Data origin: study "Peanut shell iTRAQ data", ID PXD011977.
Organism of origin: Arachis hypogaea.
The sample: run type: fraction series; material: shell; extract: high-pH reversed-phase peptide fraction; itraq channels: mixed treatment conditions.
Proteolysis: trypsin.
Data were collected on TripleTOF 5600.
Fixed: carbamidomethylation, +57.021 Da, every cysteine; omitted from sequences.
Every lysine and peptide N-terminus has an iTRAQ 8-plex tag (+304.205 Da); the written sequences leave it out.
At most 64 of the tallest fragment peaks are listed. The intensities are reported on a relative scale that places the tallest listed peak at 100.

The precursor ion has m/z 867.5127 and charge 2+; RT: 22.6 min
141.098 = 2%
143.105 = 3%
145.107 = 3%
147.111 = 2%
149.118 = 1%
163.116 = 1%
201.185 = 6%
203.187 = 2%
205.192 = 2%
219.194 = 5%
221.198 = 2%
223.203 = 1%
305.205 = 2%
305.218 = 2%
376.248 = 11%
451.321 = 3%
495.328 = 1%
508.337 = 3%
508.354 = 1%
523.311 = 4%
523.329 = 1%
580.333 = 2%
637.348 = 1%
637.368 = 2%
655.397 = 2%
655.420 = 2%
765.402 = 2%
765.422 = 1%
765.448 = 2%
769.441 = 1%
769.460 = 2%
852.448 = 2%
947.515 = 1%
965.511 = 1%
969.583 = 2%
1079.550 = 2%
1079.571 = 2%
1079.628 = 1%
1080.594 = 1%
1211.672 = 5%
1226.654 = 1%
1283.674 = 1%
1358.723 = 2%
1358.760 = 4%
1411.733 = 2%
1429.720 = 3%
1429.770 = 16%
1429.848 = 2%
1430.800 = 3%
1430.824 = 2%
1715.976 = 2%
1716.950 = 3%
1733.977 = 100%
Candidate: AFGGQSLNFGK
Conf.: 99%
Could also be: none in contention
Formula: C65[13C]14H124N20[15N]2O21
Calculated mass: 1732.9722 Da
Error: +22.3 ppm
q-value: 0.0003
Neutral mass: 1733.011 Da
Order not shown by the fragments: none
Assigned peaks:
  451.321 y1+
  508.337 y2+
  655.397 y3+
  769.460 y4+
  969.583 y6+
  1211.672 y9+
  1358.723 y10+
  376.248 b1+
  523.311 b2+
  580.333 b3+
  637.368 b4+
  765.422 b5+
  852.448 b6+
  1079.571 b8+
  1226.654 b9+
  1283.674 b10+
  1079.628 y7-H2O+
  1080.594 y7-NH3+
  947.515 b7-H2O+
  495.328 a2+
  1733.977 parent+